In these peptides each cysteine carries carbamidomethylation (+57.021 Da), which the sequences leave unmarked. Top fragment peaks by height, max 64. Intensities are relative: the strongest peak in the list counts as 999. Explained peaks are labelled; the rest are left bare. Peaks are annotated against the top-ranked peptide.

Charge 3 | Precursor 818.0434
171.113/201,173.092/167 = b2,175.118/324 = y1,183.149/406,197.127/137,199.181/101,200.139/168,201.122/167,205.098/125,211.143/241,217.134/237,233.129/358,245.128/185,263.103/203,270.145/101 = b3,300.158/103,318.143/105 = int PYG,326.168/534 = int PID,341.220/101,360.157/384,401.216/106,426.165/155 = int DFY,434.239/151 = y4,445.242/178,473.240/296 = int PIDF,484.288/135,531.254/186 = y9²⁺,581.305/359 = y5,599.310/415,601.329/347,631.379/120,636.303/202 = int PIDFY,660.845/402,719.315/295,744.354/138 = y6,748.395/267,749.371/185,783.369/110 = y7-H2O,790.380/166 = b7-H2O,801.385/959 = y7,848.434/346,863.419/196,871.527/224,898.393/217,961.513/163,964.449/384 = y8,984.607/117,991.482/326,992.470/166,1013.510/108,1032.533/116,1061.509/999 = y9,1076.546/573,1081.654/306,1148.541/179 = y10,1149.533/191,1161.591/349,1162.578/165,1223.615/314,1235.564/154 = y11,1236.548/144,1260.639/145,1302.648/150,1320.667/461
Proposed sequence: TAPIDFYFDFSSPYGYFASTR [high]
Mods: none | Elemental formula: C118H154N24O34 | Calculated mass: 2451.1059 Da | Share of listed intensity explained: 35% | Protein: 2-hydroxychromene-2-carboxylate isomerase (Rmet_0109, Q1LS81) | Position in protein: 2-22 | Measured neutral mass: 2451.108 Da
Probably co-isolated: NLLGFYEAGDLVGIQDFPEVTR, 3+, precursor 818.42. Ions: 341.220 b3, 601.329 y5, 748.395 y6, 863.419 y7, 991.482 y8, 1161.591 y10

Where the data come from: Sample: Cupriavidus metallidurans CH34. Sample conditions: medium: Tris-buffered mineral salt medium with sodium gluconate. Protein cleavage by trypsin. Instrument used: Orbitrap Exploris 480. Fragmentation used: HCD.